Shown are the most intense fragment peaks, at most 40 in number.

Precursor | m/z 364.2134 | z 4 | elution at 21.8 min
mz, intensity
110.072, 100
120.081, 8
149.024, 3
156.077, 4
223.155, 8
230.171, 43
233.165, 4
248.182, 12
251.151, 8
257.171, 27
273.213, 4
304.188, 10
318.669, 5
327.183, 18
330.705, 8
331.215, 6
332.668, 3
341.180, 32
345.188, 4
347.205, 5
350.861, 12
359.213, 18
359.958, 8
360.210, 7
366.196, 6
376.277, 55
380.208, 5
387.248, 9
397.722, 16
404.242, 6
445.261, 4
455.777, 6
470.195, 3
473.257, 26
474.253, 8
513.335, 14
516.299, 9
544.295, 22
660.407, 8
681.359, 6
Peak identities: y1 +K(+229.16) = 376.277, y2 +H = 513.335, y2++ = 257.171, y3 +F = 660.407, y3++ = 330.705, y4++ +L = 387.248, y5++ +H = 455.777, y5+++ = 304.188, b1 +(+229.16)-E = 359.213, b2 +N = 473.257, b3 +A = 544.295, b4 +H = 681.359, b4++ = 341.180, b5++ +L = 397.722, b4-NH3++ = 332.668, a1 = 331.215, a2 = 445.261, a3 = 516.299, precursor-NH3++++ = 359.958, internal HL-CO = 223.155, internal HL = 251.151, imm(H) = 110.072, imm(F) = 120.081, tag ion = 230.171, precursor-NH3++++ isotope = 360.210
Sequence: (+229.16)-ENAHLFHK(+229.16) [secure]
PTMs: a TMT 6/10/11-plex tag on the N-terminus and a TMT 6/10/11-plex tag on K8
Precursor error: +0.1 ppm
Share of listed intensity explained: 82%
Bonds covered: 7 of 7
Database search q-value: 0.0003

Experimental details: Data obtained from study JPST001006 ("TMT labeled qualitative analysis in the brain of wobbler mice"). This one is from Mus musculus. Conditions of this sample: material: brain; tmt mix: wobbler and wild type; fraction: 12. enzyme=trypsin. Recorded on Q Exactive.